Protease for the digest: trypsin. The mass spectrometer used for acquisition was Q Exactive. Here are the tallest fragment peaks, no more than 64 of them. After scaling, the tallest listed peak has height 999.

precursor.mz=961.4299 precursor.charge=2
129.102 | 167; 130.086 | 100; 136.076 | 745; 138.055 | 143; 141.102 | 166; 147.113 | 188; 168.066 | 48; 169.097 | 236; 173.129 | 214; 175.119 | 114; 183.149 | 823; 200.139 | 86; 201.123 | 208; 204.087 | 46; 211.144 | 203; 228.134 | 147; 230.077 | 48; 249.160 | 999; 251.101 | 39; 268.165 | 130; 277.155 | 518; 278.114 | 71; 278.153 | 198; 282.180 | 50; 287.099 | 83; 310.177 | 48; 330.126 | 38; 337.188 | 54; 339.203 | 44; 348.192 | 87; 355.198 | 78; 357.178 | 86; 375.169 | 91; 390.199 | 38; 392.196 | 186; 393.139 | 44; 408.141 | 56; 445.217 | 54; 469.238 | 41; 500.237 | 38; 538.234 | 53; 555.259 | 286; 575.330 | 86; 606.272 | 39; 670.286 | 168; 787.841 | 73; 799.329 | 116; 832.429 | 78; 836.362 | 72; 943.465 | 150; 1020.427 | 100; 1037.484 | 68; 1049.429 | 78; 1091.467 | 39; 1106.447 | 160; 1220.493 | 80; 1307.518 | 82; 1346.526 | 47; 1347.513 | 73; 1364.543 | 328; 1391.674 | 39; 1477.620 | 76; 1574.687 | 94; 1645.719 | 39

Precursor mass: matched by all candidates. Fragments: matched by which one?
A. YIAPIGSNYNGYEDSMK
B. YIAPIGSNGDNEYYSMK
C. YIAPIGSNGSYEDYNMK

Candidate C.

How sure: probable, 90%
Ions assigned: {"y1-H2O": 129.102, "y1-NH3": 130.086, "imm Y": 136.076, "AP-CO internal": 141.102, "y1": 147.113, "AP internal": 169.097, "PI-CO internal": 183.149, "PI internal": 211.144, "a2": 249.160, "SY internal": 251.101, "PIG internal": 268.165, "b2": 277.155, "YN internal": 278.114, "y2": 278.153, "IAP internal": 282.180, "APIG internal": 339.203, "b3": 348.192, "PIGS internal": 355.198, "y3-NH3": 375.169, "y3": 392.196, "DYN internal": 393.139, "YED internal": 408.141, "PIGSN internal": 469.238, "y4-NH3": 538.234, "y4": 555.259, "y5": 670.286, "y14++": 787.841, "y6": 799.329, "y8": 1049.429, "y9": 1106.447, "y10": 1220.493, "y11": 1307.518, "y12-H2O": 1346.526, "y12-NH3": 1347.513, "y12": 1364.543, "y13": 1477.620, "y14": 1574.687, "y15": 1645.719}